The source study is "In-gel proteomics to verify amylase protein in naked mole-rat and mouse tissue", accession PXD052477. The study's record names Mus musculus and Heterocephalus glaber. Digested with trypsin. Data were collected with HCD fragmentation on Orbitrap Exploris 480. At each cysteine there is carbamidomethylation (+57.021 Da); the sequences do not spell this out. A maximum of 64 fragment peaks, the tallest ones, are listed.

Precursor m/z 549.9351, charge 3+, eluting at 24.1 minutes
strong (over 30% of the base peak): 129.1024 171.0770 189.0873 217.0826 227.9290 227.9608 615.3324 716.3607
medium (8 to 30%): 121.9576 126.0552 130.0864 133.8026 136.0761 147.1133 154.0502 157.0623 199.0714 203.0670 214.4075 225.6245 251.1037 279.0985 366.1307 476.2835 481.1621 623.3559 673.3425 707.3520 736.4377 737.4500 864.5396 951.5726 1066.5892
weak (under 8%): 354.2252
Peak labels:
y1 +K: 147.1133
y5: 623.3559
y6 +L: 736.4377
y7 +K: 864.5396
y8 +S: 951.5726
y8²⁺: 476.2835
y9 +D: 1066.5892
y10²⁺ +Y: 615.3324
y12²⁺ +SD: 716.3607
b2 +SE: 217.0826
y1-H2O: 129.1024
y1-NH3: 130.0864
y12-H2O²⁺: 707.3520
b2-H2O: 199.0714
a2: 189.0873
int(SD): 203.0670
int(DY-CO): 251.1037
int(DY): 279.0985
int(SDY): 366.1307
imm. Y: 136.0761
Peptide: SESDYDSKLSNFKK 99%
Elemental formula: C71H110N18O27
Mass error: +2.8 ppm
Explained intensity: 70%
Bond coverage: 8 of 13
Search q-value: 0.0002
Protein match: Protein disulfide-isomerase (P4HB, G5BJ77)
Taxon: Heterocephalus glaber
Measured neutral mass: 1646.783 Da